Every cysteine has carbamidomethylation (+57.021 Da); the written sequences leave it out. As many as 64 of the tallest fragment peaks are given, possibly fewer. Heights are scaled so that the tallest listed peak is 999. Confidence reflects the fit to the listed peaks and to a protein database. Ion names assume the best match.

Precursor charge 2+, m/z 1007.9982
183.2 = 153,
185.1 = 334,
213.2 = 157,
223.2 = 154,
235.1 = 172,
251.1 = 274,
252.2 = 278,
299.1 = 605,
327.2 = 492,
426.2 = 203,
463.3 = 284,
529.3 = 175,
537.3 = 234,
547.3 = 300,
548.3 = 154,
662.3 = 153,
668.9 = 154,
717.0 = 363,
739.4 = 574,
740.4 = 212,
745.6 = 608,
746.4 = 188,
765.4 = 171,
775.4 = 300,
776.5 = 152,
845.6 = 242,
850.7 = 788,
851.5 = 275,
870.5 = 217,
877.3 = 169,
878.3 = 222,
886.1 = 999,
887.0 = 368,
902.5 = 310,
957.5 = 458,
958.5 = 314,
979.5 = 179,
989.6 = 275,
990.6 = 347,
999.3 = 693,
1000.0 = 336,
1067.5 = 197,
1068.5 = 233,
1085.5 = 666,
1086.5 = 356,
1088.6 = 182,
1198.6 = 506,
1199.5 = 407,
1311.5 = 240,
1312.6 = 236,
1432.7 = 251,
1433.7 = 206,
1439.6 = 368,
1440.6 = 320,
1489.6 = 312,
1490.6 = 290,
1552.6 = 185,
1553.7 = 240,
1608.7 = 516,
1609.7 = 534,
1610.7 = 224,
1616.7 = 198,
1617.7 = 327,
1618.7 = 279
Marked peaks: 185.1 -> y1; 426.2 -> y3; 739.4 -> y6; 870.5 -> y7; 957.5 -> y8; 1085.5 -> y9; 1198.6 -> y10; 1432.7 -> y12; 717.0 -> y12++; 1489.6 -> y13; 745.6 -> y13++; 850.7 -> y15++; 886.1 -> y16++; 537.3 -> y4-H2O; 1067.5 -> y9-H2O; 1068.5 -> y9-NH3; 662.3 -> b7-H2O; 999.3 -> precursor-H2O++; 740.4 -> y6 isotope; 958.5 -> y8 isotope; 1086.5 -> y9 isotope; 1199.5 -> y10 isotope; 1433.7 -> y12 isotope; 1490.6 -> y13 isotope
Peptide candidates:
1) EDAPIGPHLQSMPSEQIR[Label:13C(6)15N(4)]: confident
Modified residues: a heavy SILAC label on R18
Calculated mass: 2013.9817 Da
Source protein: Eukaryotic translation initiation factor 3 subunit A (EIF3A, Q14152)
Position in protein: 503-520
Observed mass: 2013.982 Da
Residues whose order the peaks leave open: E1-D2, P4-I5, P7-H8, P13-E15, Q16-I17

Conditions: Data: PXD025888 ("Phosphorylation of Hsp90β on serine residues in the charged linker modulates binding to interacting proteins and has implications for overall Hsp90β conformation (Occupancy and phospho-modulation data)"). The sample analysed here came from Homo sapiens. Acquisition instrument: Orbitrap Fusion. Fragment tolerance: 0.5 m/z.